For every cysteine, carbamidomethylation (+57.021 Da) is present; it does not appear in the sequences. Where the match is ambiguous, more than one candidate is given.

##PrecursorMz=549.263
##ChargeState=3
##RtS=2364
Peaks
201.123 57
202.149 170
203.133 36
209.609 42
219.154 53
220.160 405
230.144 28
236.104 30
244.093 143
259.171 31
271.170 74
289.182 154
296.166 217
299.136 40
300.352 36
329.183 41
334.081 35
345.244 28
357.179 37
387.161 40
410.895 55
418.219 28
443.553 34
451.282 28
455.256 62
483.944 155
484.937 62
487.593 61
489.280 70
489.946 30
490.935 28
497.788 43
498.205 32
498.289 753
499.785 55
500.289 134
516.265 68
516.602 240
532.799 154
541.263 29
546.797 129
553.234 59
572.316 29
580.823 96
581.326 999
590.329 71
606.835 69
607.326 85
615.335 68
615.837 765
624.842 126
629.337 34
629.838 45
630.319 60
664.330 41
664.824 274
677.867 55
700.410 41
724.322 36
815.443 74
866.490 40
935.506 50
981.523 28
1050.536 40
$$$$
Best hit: SK[Label:2H(4)]S[Phospho]PS[Phospho]PPR[Label:13C(6)]LTEDR[Label:13C(6)]
Estimated probability: 75%
Also possible: S[Phospho]K[Label:2H(4)]SPS[Phospho]PPR[Label:13C(6)]LTEDR[Label:13C(6)], probability 5%
Positional isomers that this scan does not fully resolve.
Neutral mass: 1644.767 Da
What each peak is, taking the likeliest candidate: 581.326 is y10-H3PO4++ | 498.289 is y8++ | 220.160 is b2 | 664.824 is y11-H3PO4++ | 516.602 is parent-H3PO4+++ | 296.166 is y2 | 202.149 is b2-H2O | 289.182 is b3-H3PO4 | 532.799 is y9-H3PO4++ | 489.280 is y8-H2O++ | 630.319 is y10++ | 553.234 is b5-H3PO4 | 700.410 is PPR[Label:13C(6)]LTE internal | 387.161 is b3 | 724.322 is b12-H2O++ | 203.133 is b2-NH3

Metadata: The sample analysed here came from Homo sapiens. Sample conditions: strain: Jurkat (CD22BBz CAR clone) co-incubated with NALM6; material: cells; time: 15 min co-incubation; extract: phosphopeptides (TiO2 and Fe-NTA enrichment); fraction: high pH fraction 11. Digestion enzyme: trypsin. How were the spectra acquired? On Q Exactive HF-X, using HCD.